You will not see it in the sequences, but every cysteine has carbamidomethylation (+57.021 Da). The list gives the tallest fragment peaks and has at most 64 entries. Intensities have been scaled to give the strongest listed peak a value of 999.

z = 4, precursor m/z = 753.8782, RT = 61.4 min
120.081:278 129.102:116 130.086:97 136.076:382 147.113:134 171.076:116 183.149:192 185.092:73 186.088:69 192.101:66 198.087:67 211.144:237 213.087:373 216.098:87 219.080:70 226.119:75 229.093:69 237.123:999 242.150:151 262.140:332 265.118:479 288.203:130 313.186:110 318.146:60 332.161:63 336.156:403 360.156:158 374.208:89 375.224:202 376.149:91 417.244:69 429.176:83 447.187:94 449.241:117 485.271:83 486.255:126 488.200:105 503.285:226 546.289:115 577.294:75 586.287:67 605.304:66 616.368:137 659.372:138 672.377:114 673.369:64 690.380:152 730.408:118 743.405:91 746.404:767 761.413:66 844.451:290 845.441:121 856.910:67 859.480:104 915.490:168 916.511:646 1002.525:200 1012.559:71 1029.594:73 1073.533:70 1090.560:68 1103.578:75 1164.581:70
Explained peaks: 147.11 y1 | 262.14 y2 | 375.22 y3 | 503.29 y4 | 616.37 y5 | 730.41 y6 | 844.45 y7 | 915.49 y8 | 1002.53 y9 | 1103.58 y10 | 856.91 y15++ | 265.12 b2 | 336.16 b3 | 449.24 b4 | 577.29 b5 | 690.38 b6 | 761.41 b7 | 1090.56 b10 | 129.10 y1-H2O | 130.09 y1-NH3 | 485.27 y4-H2O | 486.26 y4-NH3 | 318.15 b3-H2O | 672.38 b6-H2O | 743.41 b7-H2O | 1073.53 b10-NH3 | 237.12 a2 | 183.15 int. PL-CO | 185.09 int. PD-CO | 186.09 int. AN | 198.09 int. NT-H2O | 211.14 int. PL | 213.09 int. PD | 216.10 int. NT | 229.09 int. NN | 242.15 int. LQ | 313.19 int. ALQ | 360.16 int. PDF | 374.21 int. PLY | 376.15 int. YPD | 447.19 int. PDFS | 586.29 int. PLYPD | 120.08 immonium F | 136.08 immonium Y
Shortlist:
* TYALQLANTNPLYPDFSTSANNIQIDK (prob. 0.99)
Calculated monoisotopic mass: 3011.4876 Da
Precursor mass error: -1.3 ppm
Intensity explained: 72%
Taxon: Homo sapiens

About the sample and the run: The sample was taken from Homo sapiens. enzyme=trypsin. Peptides were fragmented with HCD.